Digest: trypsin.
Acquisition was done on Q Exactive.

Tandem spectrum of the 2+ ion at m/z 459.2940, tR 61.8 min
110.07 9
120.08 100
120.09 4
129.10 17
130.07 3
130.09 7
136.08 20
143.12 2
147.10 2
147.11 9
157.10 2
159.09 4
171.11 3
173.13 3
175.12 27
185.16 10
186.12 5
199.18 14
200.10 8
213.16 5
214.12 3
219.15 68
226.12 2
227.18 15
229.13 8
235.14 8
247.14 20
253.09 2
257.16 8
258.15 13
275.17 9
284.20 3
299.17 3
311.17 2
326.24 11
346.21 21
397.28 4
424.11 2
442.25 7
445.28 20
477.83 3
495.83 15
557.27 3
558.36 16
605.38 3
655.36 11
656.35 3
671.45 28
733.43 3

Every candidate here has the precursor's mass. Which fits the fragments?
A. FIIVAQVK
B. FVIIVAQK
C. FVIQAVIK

The answer is FVIIVAQK, option B.

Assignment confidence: 99%
Fragment matches:
- 147.11: y1
- 275.17: y2
- 346.21: y3
- 445.28: y4
- 558.36: y5
- 671.45: y6
- 247.14: b2
- 129.10: y1-H2O
- 130.09: y1-NH3
- 257.16: y2-H2O
- 258.15: y2-NH3
- 229.13: b2-H2O
- 219.15: a2
- 143.12: internal VA-CO
- 171.11: internal VA
- 185.16: internal VI-CO
- 199.18: internal II-CO
- 200.10: internal AQ
- 213.16: internal VI
- 227.18: internal II
- 284.20: internal IVA
- 299.17: internal VAQ
- 326.24: internal VII
- 397.28: internal IIVA
- 120.08: Imm-F